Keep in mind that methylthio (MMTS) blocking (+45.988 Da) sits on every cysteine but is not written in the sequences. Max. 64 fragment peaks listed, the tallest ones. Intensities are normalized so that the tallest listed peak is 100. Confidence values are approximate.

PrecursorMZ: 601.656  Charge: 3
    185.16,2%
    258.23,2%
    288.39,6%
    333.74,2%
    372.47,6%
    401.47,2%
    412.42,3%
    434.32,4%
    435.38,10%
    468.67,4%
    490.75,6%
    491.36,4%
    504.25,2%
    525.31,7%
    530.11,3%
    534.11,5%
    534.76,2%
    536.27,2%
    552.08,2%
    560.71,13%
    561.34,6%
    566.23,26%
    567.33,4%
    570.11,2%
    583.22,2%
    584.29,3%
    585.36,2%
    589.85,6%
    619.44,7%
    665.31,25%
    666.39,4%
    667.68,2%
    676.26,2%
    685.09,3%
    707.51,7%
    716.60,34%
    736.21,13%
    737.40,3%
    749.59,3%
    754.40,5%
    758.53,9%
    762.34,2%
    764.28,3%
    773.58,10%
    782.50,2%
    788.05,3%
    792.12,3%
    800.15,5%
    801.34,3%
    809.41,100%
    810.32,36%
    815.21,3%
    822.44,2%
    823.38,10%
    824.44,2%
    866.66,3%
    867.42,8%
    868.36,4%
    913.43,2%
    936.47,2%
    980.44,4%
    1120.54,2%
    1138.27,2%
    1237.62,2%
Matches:
1) DAANPTALLLSAVMM[Oxidation]LR	95%
Elemental formula: C77H135N21O24S2
Monoisotopic mass: 1801.9430 Da
Intensity explained: 68%
Bond coverage: 11 of 16
From protein: Isocitrate dehydrogenase [NAD] subunit, mitochondrial (BEMITA_LOCUS4779, A0A9P0A730)
Protein's organism: Bemisia tabaci
Neutral mass: 1801.946 Da
Order taken from the database: D1-A2, P5-L8, L16-R17
Ions assigned:
258.23: b3
412.42: y7++
434.32: b9++
435.38: y3
468.67: y8++
490.75: b10++
560.71: b12-H2O++
566.23: y4
567.33: y4 isotope
619.44: b13++
665.31: y5
666.39: y5 isotope
685.09: b14++
716.60: y13++
736.21: y6
737.40: y6 isotope
754.40: b8
758.53: b15++
773.58: y14++
809.41: y15++
823.38: y7
824.44: y7 isotope
867.42: b9
868.36: b9 isotope
936.47: y8
980.44: b10
1120.54: b12-H2O
1237.62: b13

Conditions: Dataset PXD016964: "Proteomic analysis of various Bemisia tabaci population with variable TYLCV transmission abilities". The biological source of the sample is Bemisia tabaci. Experimental condition: material: whole adult insects; medium: cotton seedlings. The sample was digested using trypsin. Source instrument: LTQ Orbitrap Velos. Expect fragment mass errors of up to 0.5 m/z.